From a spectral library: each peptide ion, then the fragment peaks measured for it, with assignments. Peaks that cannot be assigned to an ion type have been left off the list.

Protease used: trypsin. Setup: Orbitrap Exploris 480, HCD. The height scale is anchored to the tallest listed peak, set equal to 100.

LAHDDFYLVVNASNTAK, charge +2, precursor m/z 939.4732
m/z 110.071, intensità 100 [immonium H]
m/z 129.102, intensità 15 [y1-H2O]
m/z 130.086, intensità 9 [y1-NH3]
m/z 136.076, intensità 6 [immonium Y]
m/z 147.113, intensità 18 [y1]
m/z 181.108, intensità 6 [AH-CO internal]
m/z 209.103, intensità 12 [AH internal]
m/z 216.098, intensità 6 [NT internal]
m/z 218.150, intensità 20 [y2]
m/z 253.093, intensità 43 [HD internal]
m/z 304.177, intensità 13 [b3-H2O]
m/z 319.198, intensità 17 [y3]
m/z 322.187, intensità 59 [b3]
m/z 324.130, intensità 11 [AHD internal]
m/z 368.120, intensità 29 [HDD internal]
m/z 433.240, intensità 19 [y4]
m/z 437.214, intensità 25 [b4]
m/z 439.157, intensità 12 [AHDD internal]
m/z 515.188, intensità 16 [HDDF internal]
m/z 520.273, intensità 35 [y5]
m/z 534.229, intensità 8 [b5-H2O]
m/z 541.192, intensità 7 [DDFY internal]
m/z 552.241, intensità 38 [b5]
m/z 591.309, intensità 30 [y6]
m/z 671.314, intensità 21 [a6]
m/z 681.298, intensità 7 [b6-H2O]
m/z 687.342, intensità 6 [y7-H2O]
m/z 688.325, intensità 10 [y7-NH3]
m/z 699.309, intensità 43 [b6]
m/z 705.352, intensità 63 [y7]
m/z 787.396, intensità 8 [y8-NH3]
m/z 804.420, intensità 74 [y8]
m/z 834.377, intensità 16 [a7]
m/z 838.406, intensità 7 [y15-H2O²⁺]
m/z 838.905, intensità 10 [y15-NH3²⁺]
m/z 844.357, intensità 6 [b7-H2O]
m/z 847.412, intensità 51 [y15²⁺]
m/z 862.372, intensità 58 [b7]
m/z 882.930, intensità 8 [y16²⁺]
m/z 903.489, intensità 64 [y9]
m/z 930.464, intensità 6 [precursor-H2O²⁺]
m/z 947.461, intensità 8 [a8]
m/z 975.456, intensità 47 [b8]
m/z 1016.573, intensità 58 [y10]
m/z 1074.527, intensità 37 [b9]
m/z 1173.593, intensità 15 [b10]
m/z 1179.636, intensità 46 [y11]
m/z 1326.705, intensità 21 [y12]
m/z 1358.672, intensità 6 [b12]
m/z 1441.731, intensità 23 [y13]
m/z 1556.759, intensità 31 [y14]
Est. probability: 99%